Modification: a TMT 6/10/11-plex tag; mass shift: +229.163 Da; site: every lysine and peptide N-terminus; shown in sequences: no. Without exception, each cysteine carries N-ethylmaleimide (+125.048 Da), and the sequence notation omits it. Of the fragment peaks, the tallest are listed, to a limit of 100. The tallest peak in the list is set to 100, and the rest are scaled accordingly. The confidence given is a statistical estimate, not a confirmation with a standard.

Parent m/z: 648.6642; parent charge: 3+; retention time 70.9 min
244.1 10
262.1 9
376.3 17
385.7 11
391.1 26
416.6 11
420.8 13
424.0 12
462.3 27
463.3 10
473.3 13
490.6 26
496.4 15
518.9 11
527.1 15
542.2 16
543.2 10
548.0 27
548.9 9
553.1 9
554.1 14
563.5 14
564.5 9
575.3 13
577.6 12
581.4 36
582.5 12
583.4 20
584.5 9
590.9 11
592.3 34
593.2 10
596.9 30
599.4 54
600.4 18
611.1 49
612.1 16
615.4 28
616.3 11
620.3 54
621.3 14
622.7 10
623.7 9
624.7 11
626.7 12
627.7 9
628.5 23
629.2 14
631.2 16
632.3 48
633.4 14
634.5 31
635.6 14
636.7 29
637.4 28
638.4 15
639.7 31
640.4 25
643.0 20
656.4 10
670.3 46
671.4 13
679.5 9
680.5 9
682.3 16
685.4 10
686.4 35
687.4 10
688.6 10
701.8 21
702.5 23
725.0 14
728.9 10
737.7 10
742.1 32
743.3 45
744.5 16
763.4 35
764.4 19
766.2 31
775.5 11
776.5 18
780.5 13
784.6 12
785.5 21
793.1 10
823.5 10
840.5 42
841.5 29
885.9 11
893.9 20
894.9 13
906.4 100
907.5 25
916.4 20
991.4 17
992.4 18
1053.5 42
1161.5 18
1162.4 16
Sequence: EMAAMCLGLAHSLSR
Probability correct: 0.99
Not ruled out: n/a
Modified residues: only the fixed ones; Theoretical neutral mass: 1942.9630 Da; Error: +4.0 ppm; Bond coverage: 10 of 14; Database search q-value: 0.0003; Order not shown by the fragments: E1-A4, S14-R15
Peak annotations: 262.1 (y2+), 599.4 (y5+), 670.3 (y6+), 840.5 (y8+), 420.8 (y8++), 632.3 (b4+), 763.4 (b5+), 991.4 (b6+), 553.1 (b7++), 1161.5 (b8+), 581.4 (b8++), 742.1 (b11++), 785.5 (b12++), 244.1 (y2-H2O+), 462.3 (y4+ or a2+), 600.4 (y5+ isotope), 633.4 (b4+ isotope), 671.4 (y6+ isotope), 764.4 (b5+ isotope), 841.5 (y8+ isotope), 1162.4 (b8+ isotope)

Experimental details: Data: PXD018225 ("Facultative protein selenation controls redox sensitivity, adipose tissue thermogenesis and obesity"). Sample source (organism): Mus musculus. Protein digestion was performed with trypsin. Which instrument and fragmentation? LTQ Orbitrap Velos and CID. Low-resolution MS/MS; allow 0.5 m/z on fragment masses.